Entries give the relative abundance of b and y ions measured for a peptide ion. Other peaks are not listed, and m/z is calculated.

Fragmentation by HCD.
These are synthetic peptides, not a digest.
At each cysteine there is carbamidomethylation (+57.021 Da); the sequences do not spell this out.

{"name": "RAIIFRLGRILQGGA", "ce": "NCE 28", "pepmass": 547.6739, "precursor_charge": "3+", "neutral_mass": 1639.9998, "mass_to_charge": [147.076, 204.098, 332.156, 341.230, 379.245, 454.314, 601.382, 650.896, 655.433, 707.438, 742.957, 771.447, 884.531], "y": [62, 43, 17, 12, 100, 25, 13, 6, 12, 23, 56, 13, 32], "ann": ["y2", "y3", "y4", "b3", "b6++", "b4", "b5", "y12++", "b11++", "y13++", "y14++", "y8", "y9"]}

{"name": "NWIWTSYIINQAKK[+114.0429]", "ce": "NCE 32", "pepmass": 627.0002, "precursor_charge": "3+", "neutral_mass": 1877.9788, "mass_to_charge": [261.156, 301.130, 351.698, 389.251, 408.240, 414.214, 460.288, 464.782, 546.314, 588.346, 600.293, 640.354, 701.341, 702.389, 733.394, 789.936, 815.473, 928.557, 951.436, 1091.621, 1178.653, 1279.700, 1465.780], "y": [23, 54, 4, 33, 6, 44, 33, 4, 8, 23, 7, 6, 5, 100, 10, 3, 83, 34, 5, 15, 22, 20, 3], "ann": ["y1", "b2", "y5++", "y2", "y6++", "b3", "y3", "y7++", "y8++", "y4", "b4", "y10++", "b5", "y5", "y11++", "y12++", "y6", "y7", "b7", "y8", "y9", "y10", "y11"]}

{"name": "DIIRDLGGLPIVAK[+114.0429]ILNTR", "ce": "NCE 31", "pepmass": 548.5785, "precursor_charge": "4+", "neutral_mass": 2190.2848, "mass_to_charge": [175.119, 229.118, 252.150, 276.167, 307.169, 308.692, 390.210, 392.222, 413.591, 420.732, 429.761, 465.280, 477.274, 498.303, 503.294, 514.814, 525.801, 571.356, 613.330, 616.378, 617.371, 619.883, 655.065, 676.425, 726.414, 733.446, 783.436, 840.457, 858.516, 925.552, 929.553, 953.541, 1028.621, 1141.705], "y": [4, 9, 2, 7, 1, 2, 29, 2, 24, 5, 8, 10, 1, 2, 36, 20, 2, 5, 9, 26, 12, 100, 12, 2, 8, 3, 5, 90, 14, 13, 27, 46, 26, 2], "ann": ["y1", "b2", "y4++", "y2", "b5++", "y5++", "y3", "b7++", "y10+++", "b8++", "y6++", "y7++", "b9++", "b4", "y4", "y8++", "b10++", "y9++", "b5", "y5", "y16+++", "y10++", "y17+++", "y11++", "b6", "y13++", "b7", "b8", "y6", "y16++", "y7", "b9", "y8", "y9"]}

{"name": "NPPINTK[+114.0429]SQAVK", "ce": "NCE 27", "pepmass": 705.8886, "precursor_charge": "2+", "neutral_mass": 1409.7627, "mass_to_charge": [147.113, 212.103, 246.181, 309.156, 317.218, 422.240, 445.277, 532.309, 600.341, 648.867, 774.447, 875.495, 989.537, 1102.621, 1199.674, 1264.664], "y": [6, 10, 2, 5, 2, 3, 1, 4, 36, 100, 3, 5, 17, 6, 47, 2], "ann": ["y1", "b2", "y2", "b3", "y3", "b4", "y4", "y5", "y10++", "y11++", "y6", "y7", "y8", "y9", "y10", "b11"]}

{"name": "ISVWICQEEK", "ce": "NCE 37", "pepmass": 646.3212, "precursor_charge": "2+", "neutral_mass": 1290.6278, "mass_to_charge": [147.113, 201.123, 276.155, 405.198, 486.271, 533.257, 693.287, 806.371, 992.451, 1091.519, 1178.551], "y": [10, 36, 13, 14, 11, 20, 100, 82, 62, 14, 21], "ann": ["y1", "b2", "y2", "y3", "b4", "y4", "y5", "y6", "y7", "y8", "y9"]}

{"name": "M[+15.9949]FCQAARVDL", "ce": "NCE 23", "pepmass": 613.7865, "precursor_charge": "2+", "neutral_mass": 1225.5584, "mass_to_charge": [132.102, 247.129, 295.111, 346.197, 441.191, 455.142, 466.735, 490.726, 502.298, 540.269, 548.239, 573.336, 583.200, 644.373, 654.237, 725.275, 772.431, 881.376, 932.462, 980.444, 1079.530, 1095.471], "y": [6, 22, 34, 8, 34, 31, 15, 33, 29, 2, 100, 32, 9, 44, 17, 14, 46, 19, 85, 19, 12, 6], "ann": ["y1", "y2", "b2", "y3", "b7++", "b3", "y8++", "b8++", "y4", "y9++", "b9++", "y5", "b4", "y6", "b5", "b6", "y7", "b7", "y8", "b8", "y9", "b9"]}

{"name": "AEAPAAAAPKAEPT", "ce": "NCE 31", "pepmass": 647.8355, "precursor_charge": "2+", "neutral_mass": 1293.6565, "mass_to_charge": [120.066, 201.087, 217.118, 272.124, 346.161, 369.177, 440.214, 511.251, 539.780, 582.288, 588.306, 642.346, 653.325, 713.383, 784.420, 855.457, 926.494, 949.510, 1078.553], "y": [13, 9, 100, 12, 4, 54, 41, 29, 8, 22, 5, 54, 18, 30, 32, 32, 25, 5, 42], "ann": ["y1", "b2", "y2", "b3", "y3", "b4", "b5", "b6", "b12++", "b7", "b13++", "y6", "b8", "y7", "y8", "y9", "y10", "b11", "b12"]}

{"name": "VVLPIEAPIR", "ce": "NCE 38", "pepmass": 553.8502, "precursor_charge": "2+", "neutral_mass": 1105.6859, "mass_to_charge": [175.119, 199.144, 312.228, 349.713, 385.256, 398.240, 454.782, 456.293, 585.336, 698.420, 795.472, 908.556, 1007.625], "y": [11, 100, 3, 1, 13, 40, 3, 47, 58, 26, 93, 16, 1], "ann": ["y1", "b2", "b3", "y6++", "y3", "y7++", "y8++", "y4", "y5", "y6", "y7", "y8", "y9"]}

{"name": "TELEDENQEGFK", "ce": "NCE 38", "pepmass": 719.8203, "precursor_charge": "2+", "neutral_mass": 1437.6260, "mass_to_charge": [147.113, 231.098, 294.181, 344.182, 351.203, 480.245, 608.304, 722.347, 851.389, 966.416, 1095.459, 1208.543], "y": [14, 100, 8, 6, 29, 21, 8, 13, 10, 27, 16, 10], "ann": ["y1", "b2", "y2", "b3", "y3", "y4", "y5", "y6", "y7", "y8", "y9", "y10"]}

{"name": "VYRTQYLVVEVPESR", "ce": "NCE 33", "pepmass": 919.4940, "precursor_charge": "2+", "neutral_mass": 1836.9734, "mass_to_charge": [175.119, 262.151, 419.240, 488.246, 587.315, 716.357, 788.428, 788.922, 815.426, 914.494, 924.494, 1023.562, 1027.578, 1122.631, 1190.642, 1251.673, 1318.700, 1350.742, 1419.748, 1576.837], "y": [28, 100, 17, 39, 67, 11, 11, 6, 22, 22, 11, 17, 22, 11, 17, 61, 11, 28, 22, 33], "ann": ["y1", "y2", "b3", "y4", "y5", "y6", "y13++", "b13++", "y7", "y8", "b7", "b8", "y9", "b9", "y10", "b10", "y11", "b11", "y12", "b13"]}

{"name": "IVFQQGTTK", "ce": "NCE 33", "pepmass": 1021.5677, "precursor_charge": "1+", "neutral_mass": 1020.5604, "mass_to_charge": [147.113, 213.160, 248.160, 349.208, 360.228, 406.230, 488.287, 534.288, 616.345, 662.347, 673.367, 809.415, 908.484], "y": [11, 61, 15, 12, 23, 82, 28, 73, 14, 28, 8, 100, 21], "ann": ["y1", "b2", "y2", "y3", "b3", "y4", "b4", "y5", "b5", "y6", "b6", "y7", "y8"]}

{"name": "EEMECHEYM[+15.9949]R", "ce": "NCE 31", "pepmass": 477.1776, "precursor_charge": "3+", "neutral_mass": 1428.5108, "mass_to_charge": [175.119, 259.092, 322.154, 376.163, 456.179, 485.218, 520.700, 586.220, 614.260, 650.741, 751.319, 911.350, 1040.392], "y": [13, 6, 7, 44, 90, 26, 72, 100, 36, 7, 19, 5, 2], "ann": ["y1", "b2", "y2", "y5++", "y6++", "y3", "y7++", "y8++", "y4", "y9++", "y5", "y6", "y7"]}

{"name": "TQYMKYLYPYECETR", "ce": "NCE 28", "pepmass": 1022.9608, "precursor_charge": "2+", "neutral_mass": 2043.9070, "mass_to_charge": [175.119, 230.114, 276.167, 393.177, 524.217, 565.240, 652.312, 694.282, 761.356, 815.376, 826.876, 908.408, 928.460, 954.399, 1091.523, 1117.462, 1230.546, 1393.609, 1521.704, 1652.745, 1815.808], "y": [4, 38, 9, 61, 12, 8, 10, 3, 8, 28, 6, 14, 32, 100, 28, 77, 49, 68, 18, 10, 4], "ann": ["y1", "b2", "y2", "b3", "b4", "y4", "b5", "y5", "y11++", "b6", "y12++", "y13++", "b7", "y7", "b8", "y8", "y9", "y10", "y11", "y12", "y13"]}